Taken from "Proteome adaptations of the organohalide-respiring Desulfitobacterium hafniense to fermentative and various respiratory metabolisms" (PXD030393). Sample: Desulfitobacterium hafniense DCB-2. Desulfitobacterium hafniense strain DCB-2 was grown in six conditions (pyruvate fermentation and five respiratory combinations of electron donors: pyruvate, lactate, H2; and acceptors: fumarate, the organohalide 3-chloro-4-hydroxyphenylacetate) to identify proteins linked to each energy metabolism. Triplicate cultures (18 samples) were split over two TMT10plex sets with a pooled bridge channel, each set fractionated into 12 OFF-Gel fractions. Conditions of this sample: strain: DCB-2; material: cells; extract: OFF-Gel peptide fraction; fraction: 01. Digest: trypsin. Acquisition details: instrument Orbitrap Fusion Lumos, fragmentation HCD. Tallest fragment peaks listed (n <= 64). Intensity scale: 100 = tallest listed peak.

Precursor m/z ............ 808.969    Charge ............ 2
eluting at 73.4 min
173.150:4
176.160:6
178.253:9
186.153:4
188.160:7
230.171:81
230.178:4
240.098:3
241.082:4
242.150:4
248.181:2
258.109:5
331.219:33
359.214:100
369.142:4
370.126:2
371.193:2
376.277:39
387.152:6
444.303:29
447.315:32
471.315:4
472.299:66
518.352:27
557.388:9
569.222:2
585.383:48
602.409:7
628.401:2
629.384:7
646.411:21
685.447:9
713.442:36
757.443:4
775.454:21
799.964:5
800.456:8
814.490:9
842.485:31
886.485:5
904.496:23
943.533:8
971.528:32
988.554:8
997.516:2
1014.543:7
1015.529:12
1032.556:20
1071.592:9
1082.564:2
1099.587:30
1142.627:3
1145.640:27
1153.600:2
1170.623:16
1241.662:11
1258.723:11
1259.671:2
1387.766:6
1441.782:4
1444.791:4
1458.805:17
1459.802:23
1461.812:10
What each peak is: 376.277 y1 +K[+229.1629], 447.315 y2 +A, 518.352 y3 +A, 646.411 y4 +Q, 775.454 y5 +E, 904.496 y6 +E, 1032.556 y7 +Q, 1145.640 y8 +L, 1258.723 y9 +I, 359.214 b1 +[+229.1629]-E, 472.299 b2 +I, 585.383 b3 +L, 713.442 b4 +Q, 842.485 b5 +E, 971.528 b6 +E, 1099.587 b7 +Q, 1170.623 b8 +A, 1241.662 b9 +A, 628.401 y4-H2O, 629.384 y4-NH3, 757.443 y5-H2O, 886.485 y6-H2O, 1014.543 y7-H2O, 1015.529 y7-NH3, 1082.564 b7-NH3, 1153.600 b8-NH3, 331.219 a1, 444.303 a2, 557.388 a3, 685.447 a4, 814.490 a5, 943.533 a6, 1071.592 a7, 1142.627 a8, 799.964 parent-H2O(2+), 800.456 parent-NH3(2+), 240.098 internal QE-H2O, 242.150 internal LQ, 258.109 internal QE, 369.142 internal QEE-H2O, 371.193 internal LQE, 387.152 internal QEE, 230.171 intact tag
First choice: [+229.1629]-EILQEEQAAK[+229.1629] (prob. 99%)
Modifications: a TMT 6/10/11-plex tag on the N-terminus and a TMT 6/10/11-plex tag on K10
Elemental formula: C65[13C]8H123N15[15N]2O23
Monoisotopic mass: 1615.9187 Da
Bonds covered: 9 of 9
Protein match: 4-hydroxy-3-methylbut-2-enyl diphosphate reductase (ispH, B8G2Q3)
Protein positions: 451-460
Neutral mass: 1615.923 Da